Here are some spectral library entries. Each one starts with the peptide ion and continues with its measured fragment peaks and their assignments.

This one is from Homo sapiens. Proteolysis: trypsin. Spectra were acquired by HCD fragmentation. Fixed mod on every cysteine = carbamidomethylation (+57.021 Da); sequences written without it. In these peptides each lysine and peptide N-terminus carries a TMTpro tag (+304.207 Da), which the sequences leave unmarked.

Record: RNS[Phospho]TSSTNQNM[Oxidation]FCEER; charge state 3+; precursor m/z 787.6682
120.08,14.7 (immonium F)
158.09,11.6 (y1-NH3)
175.12,56.0 (y1)
227.84,13.5
231.16,13.6 (b1++)
269.12,7.0
287.13,6.3 (y2-NH3)
304.16,49.0 (y2)
322.69,29.7 (b3-H3PO4++)
359.22,6.3
371.68,5.6 (b3++)
373.22,11.2 (b4-H3PO4++)
416.73,7.1 (b5-H3PO4++)
433.20,12.4 (y3)
434.70,6.2
456.72,7.3 (b5-H2O++)
487.21,16.3
510.77,6.6 (b7-H3PO4++)
562.19,9.9
567.79,10.7 (b8-H3PO4++)
576.21,6.5 (y4-NH3)
593.23,22.7 (y4)
616.78,8.3 (b8++)
631.82,13.1 (b9-H3PO4++)
680.81,8.9 (b9++)
688.84,13.0 (b10-H3PO4++)
722.00,8.9
727.67,22.0
728.00,35.4
733.34,6.0
733.68,100.0
738.29,6.0
739.68,32.2
740.30,26.9 (y5)
749.01,13.7
749.33,22.2
754.33,7.3
755.01,66.9 (parent-H3PO4+++)
760.33,10.6
761.01,17.5
766.33,68.5 (parent-CH4SO+++)
775.66,5.5
781.66,6.7 (parent-H2O+++)
781.99,14.0 (parent-NH3+++)
823.34,21.4 (y6-CH4SO)
887.33,6.0 (y6)
937.38,24.4 (y7-CH4SO)
1001.38,8.8 (y7)
1010.93,8.8
1012.94,8.7
1018.95,5.6
1019.44,16.7
1019.94,23.5
1021.45,13.0
1022.95,15.8
1048.41,7.6
1051.44,5.7
1051.94,8.4
1065.44,13.4 (y8-CH4SO)
1179.48,12.9 (y9-CH4SO)
1280.53,7.2 (y10-CH4SO)
1367.56,13.6 (y11-CH4SO)
1454.59,10.1 (y12-CH4SO)
1555.64,10.9 (y13-CH4SO)
Chance of being right: 0.98

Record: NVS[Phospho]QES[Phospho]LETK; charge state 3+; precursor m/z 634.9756
153.07,3.6
155.12,9.4
181.06,3.8
183.11,6.3
199.07,3.1
213.09,3.5
227.84,4.2
227.85,4.5
230.17,7.6
233.18,3.5
238.15,3.3
266.15,22.0
284.16,5.6
294.18,18.1
302.19,3.4
302.69,48.8
305.21,11.5 (whole tag)
312.16,5.1
322.24,3.6
344.21,14.1
349.69,3.4
358.21,18.8
379.12,3.2
388.29,5.3
391.26,3.6 (a1)
395.19,4.0
408.73,3.6
414.21,4.0
419.26,40.9 (b1)
422.73,11.7
448.23,3.4
448.72,25.9
450.32,3.4
451.32,55.7 (y1)
457.24,60.4
482.26,4.2
490.33,8.1 (a2)
490.78,10.4
491.27,24.5
499.78,74.2
505.27,3.7
513.78,7.4
518.32,17.0 (b2)
535.35,7.6
551.36,4.5
552.37,100.0 (y2)
557.98,4.0
563.65,7.1
578.30,9.6
585.87,3.1
587.35,18.9 (b3-H3PO4)
604.37,7.7
645.39,5.2
663.40,23.7 (y3-H2O)
681.41,50.9 (y3)
687.41,8.9
715.40,37.3 (b4-H3PO4)
794.49,3.3 (y4)
816.45,3.4
844.45,11.3 (b5-H3PO4)
863.52,4.6 (y5-H3PO4)
913.47,22.3
1011.44,9.2 (b6-H3PO4)
1026.55,5.6
Chance of being right: 0.99

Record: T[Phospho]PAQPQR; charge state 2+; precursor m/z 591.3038
136.07,9.5
136.08,5.2
141.10,4.1
158.09,10.2 (y1-NH3)
175.12,50.2 (y1)
201.09,4.4
209.09,4.1
210.12,4.5
226.12,13.4
227.10,4.2
227.84,6.9
227.85,7.0
230.17,7.7
243.14,4.5
272.17,7.5
286.15,5.0 (y2-NH3)
297.16,6.8 (internal PAQ)
305.21,13.9 (whole tag)
366.18,5.4
375.20,13.7
383.20,22.2 (y3-NH3)
388.25,36.9
388.29,7.6
400.23,16.4 (y3)
405.58,6.6
405.91,4.7
406.26,6.0
420.24,4.8
428.59,13.8
428.92,6.6
451.32,6.8
517.78,10.3
518.03,8.8
522.28,5.0
522.53,5.4
528.29,5.7 (y4)
533.31,6.1
534.36,4.2
542.27,7.0
542.31,100.0 (parent-H3PO4++)
542.52,4.5
546.77,4.5
548.30,8.3
551.32,89.3
684.40,6.5 (b4-H3PO4)
696.38,63.9 (y6)
702.41,4.1
752.35,5.0
782.37,4.3 (b4)
785.34,12.4
833.42,4.9
836.43,6.9
854.36,5.6
872.37,4.5
921.49,6.0
922.48,14.2
923.48,18.0
926.50,7.9
927.49,13.7
929.50,23.7
940.49,6.2
941.50,8.8
946.51,4.9
947.51,9.2
Chance of being right: 0.99

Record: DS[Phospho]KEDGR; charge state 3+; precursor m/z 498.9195
158.09,11.7 (y1-NH3)
172.11,3.1
173.09,4.4
175.12,17.5 (y1)
215.11,4.2 (y2-NH3)
227.84,3.5
227.84,16.0
230.17,3.6
232.14,97.7 (y2)
305.21,6.0 (whole tag)
312.13,6.7
347.17,8.8 (y3)
369.22,3.1
388.29,3.2
420.24,10.2 (b1)
454.76,3.6 (y5++)
460.26,5.9
461.28,6.2 (b3-H3PO4++)
465.93,3.9
466.26,100.0 (parent-H3PO4+++)
472.26,35.6
489.27,10.6
492.92,3.7 (parent-H2O+++)
525.81,3.5 (b4-H3PO4++)
534.81,2.8
583.32,23.2 (b5-H3PO4++)
584.30,3.0
592.33,10.8
609.31,2.8
609.81,4.5
612.82,2.8
617.82,9.8
618.32,25.5
618.82,30.1
620.32,16.9
620.82,17.3
621.83,25.3
626.83,3.2
627.33,5.4
627.82,7.3
629.33,7.3
632.31,9.6 (b5++)
634.32,3.7
667.81,3.8
670.81,3.6
1004.50,3.1
1005.50,4.3
1007.50,2.7
1009.50,2.9
1011.51,3.4
1057.47,3.2
1058.47,3.8
1070.50,3.2
1072.50,4.7
1074.49,9.2
1076.49,11.3
1080.51,5.5
1082.51,5.1
1084.51,5.4
1086.53,7.0
1088.52,7.3
1092.50,3.2
1105.49,2.7
1106.54,3.4
Chance of being right: 0.99